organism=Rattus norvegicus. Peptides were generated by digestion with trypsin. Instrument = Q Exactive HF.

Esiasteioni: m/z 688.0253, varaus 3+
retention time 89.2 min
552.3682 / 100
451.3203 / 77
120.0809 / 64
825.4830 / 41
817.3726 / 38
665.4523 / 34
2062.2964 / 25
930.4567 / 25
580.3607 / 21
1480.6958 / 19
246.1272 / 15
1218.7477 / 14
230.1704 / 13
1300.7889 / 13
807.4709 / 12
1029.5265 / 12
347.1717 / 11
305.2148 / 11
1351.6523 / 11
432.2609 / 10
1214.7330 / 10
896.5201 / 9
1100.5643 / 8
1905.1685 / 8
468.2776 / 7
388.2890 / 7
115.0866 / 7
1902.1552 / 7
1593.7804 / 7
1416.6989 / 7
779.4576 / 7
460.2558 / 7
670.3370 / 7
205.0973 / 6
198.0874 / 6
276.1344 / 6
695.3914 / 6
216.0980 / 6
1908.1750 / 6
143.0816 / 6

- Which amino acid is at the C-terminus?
  K = lysine.

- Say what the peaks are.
  552.3682 → y2
451.3203 → y1
120.0809 → imm. F
825.4830 → y4
665.4523 → y3
807.4709 → y4-H2O
347.1717 → b4
305.2148 → whole tag
432.2609 → a5
896.5201 → y5
115.0866 → a2
460.2558 → b5
205.0973 → internal-FG
198.0874 → internal-NT-H2O
276.1344 → internal-AFG
216.0980 → internal-NT
143.0816 → b2

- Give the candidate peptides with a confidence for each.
  AAFGLSEAGFNTAC(cam)LTK(tmtpro)
P(correct): 99%